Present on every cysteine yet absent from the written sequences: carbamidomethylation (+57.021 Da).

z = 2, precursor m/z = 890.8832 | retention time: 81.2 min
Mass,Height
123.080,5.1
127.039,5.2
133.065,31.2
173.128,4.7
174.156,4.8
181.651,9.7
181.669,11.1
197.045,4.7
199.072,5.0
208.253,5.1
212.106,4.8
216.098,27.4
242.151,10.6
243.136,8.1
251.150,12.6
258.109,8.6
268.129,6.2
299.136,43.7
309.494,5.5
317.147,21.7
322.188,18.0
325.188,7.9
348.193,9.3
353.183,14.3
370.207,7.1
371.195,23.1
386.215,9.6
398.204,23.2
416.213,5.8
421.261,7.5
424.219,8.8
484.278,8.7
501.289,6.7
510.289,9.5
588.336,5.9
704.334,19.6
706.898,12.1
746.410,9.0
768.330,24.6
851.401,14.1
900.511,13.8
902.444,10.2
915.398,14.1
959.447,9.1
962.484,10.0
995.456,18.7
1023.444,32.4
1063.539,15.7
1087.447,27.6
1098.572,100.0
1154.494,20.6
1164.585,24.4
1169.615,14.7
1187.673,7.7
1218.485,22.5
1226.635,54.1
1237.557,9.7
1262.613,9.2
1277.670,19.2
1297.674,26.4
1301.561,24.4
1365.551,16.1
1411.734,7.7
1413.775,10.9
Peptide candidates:
  SQTVFMGDFPM[+15.9949]M[+15.9949]TEK, 0.99
Elemental formula: C76H117N17O26S3
Calculated monoisotopic mass: 1779.7518 Da
Error: +0.0 ppm
Intensity explained: 35%
Protein: DNA-directed RNA polymerase subunit beta (rpoB, P9WGY9)
Position in protein: 149-163
Observed mass: 1779.752 Da
Residues the ladder does not order: S1-Q2, G7-D8, P10-K15
Annotation: y6 = 768.330; y7 = 915.398; y9 = 1087.447; y10 = 1218.485; y11 = 1365.551; b2 = 216.098; b3 = 317.147; b4 = 416.213; y6-CH4SO = 704.334; y7-CH4SO = 851.401; y9-CH4SO = 1023.444; y10-CH4SO = 1154.494; y11-CH4SO = 1301.561; b2-NH3 = 199.072; b3-H2O = 299.136; b4-H2O = 398.204; internal TVF = 348.193
Likely co-fragmented peptide: LEQLAGAPVSCIGVGPGR [z=2] - b2 = 243.136; b3 = 371.195; y4 = 386.215; b4 = 484.278; y11 = 1098.572; y12 = 1169.615; y13 = 1226.635; y14 = 1297.674

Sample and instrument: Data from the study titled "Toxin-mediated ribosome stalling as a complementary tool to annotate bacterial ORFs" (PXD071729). Taxonomy: Mycobacterium tuberculosis H37Rv. enzyme=trypsin. What were the spectra measured on? Orbitrap Eclipse.